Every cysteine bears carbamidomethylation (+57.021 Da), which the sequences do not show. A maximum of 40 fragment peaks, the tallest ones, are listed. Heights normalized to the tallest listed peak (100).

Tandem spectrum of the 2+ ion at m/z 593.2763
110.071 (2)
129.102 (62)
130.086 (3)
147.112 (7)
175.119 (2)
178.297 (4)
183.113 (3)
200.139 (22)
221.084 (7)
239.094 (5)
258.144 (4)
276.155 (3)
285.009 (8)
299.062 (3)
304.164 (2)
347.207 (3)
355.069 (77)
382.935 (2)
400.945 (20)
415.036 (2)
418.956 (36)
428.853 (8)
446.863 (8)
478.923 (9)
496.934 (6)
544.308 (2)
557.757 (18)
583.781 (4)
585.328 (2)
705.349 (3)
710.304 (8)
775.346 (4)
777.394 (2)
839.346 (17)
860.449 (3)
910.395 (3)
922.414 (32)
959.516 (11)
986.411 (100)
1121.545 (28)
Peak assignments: 129.102 [y1-H2O], 130.086 [y1-NH3], 147.112 [y1], 183.113 [b2-NH3], 200.139 [b2], 258.144 [y2-H2O], 276.155 [y2], 347.207 [b3], 557.757 [y9^2], 775.346 [y7-CH4SO], 839.346 [y7], 910.395 [b8], 922.414 [y8-CH4SO], 986.411 [y8]
Candidate: AKFESM(+15.99)AEEK
Estimated confidence: very high
Chemical formula: C50H80N12O19S | Theoretical neutral mass: 1184.5383 Da | Share of listed intensity explained: 51% | Bonds covered: 5 of 9 | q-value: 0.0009 | Species: Homo sapiens | Neutral mass: 1184.538 Da

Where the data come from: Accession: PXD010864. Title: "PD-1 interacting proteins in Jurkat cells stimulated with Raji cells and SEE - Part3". In terms of species, the sample is from Homo sapiens. Experimental condition: strain: Jurkat T cells with Raji B cells; material: cell lysate; extract: Strep-Tactin affinity purification of PD-1 complexes. The proteins had been digested by trypsin. Spectra from Orbitrap Fusion Lumos. The peak lists were processed by MaxQuant, which moves fragments of known charge to their 1+ m/z.